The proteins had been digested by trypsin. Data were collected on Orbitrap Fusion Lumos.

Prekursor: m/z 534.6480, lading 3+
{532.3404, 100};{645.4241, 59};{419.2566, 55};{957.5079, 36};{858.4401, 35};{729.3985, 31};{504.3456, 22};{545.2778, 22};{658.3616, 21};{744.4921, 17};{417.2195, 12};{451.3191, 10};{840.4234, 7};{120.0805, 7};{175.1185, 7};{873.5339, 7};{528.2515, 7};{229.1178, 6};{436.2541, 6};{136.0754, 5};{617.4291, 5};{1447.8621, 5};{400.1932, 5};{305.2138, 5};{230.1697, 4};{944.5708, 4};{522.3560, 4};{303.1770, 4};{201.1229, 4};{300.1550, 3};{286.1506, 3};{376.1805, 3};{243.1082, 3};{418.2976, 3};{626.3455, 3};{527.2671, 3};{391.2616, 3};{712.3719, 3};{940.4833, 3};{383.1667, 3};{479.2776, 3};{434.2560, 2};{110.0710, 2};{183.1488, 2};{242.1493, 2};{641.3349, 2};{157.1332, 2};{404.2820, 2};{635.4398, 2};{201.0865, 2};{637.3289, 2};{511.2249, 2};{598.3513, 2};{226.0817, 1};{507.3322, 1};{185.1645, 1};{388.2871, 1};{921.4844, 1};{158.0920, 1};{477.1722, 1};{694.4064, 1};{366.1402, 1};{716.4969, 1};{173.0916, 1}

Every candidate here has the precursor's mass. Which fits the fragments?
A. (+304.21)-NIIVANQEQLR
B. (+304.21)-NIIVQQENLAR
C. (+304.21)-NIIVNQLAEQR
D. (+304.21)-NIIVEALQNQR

D: (+304.21)-NIIVEALQNQR.

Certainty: 99%
Ion assignments: 175.1185 = y1 | 303.1770 = y2 | 417.2195 = y3 | 545.2778 = y4 | 658.3616 = y5 | 729.3985 = y6 | 858.4401 = y7 | 957.5079 = y8 | 419.2566 = b1 | 532.3404 = b2 | 645.4241 = b3 | 744.4921 = b4 | 873.5339 = b5 | 944.5708 = b6 | 158.0920 = y1-NH3 | 286.1506 = y2-NH3 | 400.1932 = y3-NH3 | 527.2671 = y4-H2O | 528.2515 = y4-NH3 | 641.3349 = y5-NH3 | 712.3719 = y6-NH3 | 840.4234 = y7-H2O | 940.4833 = y8-NH3 | 391.2616 = a1 | 504.3456 = a2 | 617.4291 = a3 | 716.4969 = a4 | 173.0916 = int(EA-CO) | 201.0865 = int(EA) | 201.1229 = int(VE-CO) | 229.1178 = int(VE) | 242.1493 = int(LQ) | 243.1082 = int(QN) | 300.1550 = int(VEA) | 305.2138 = cleaved tag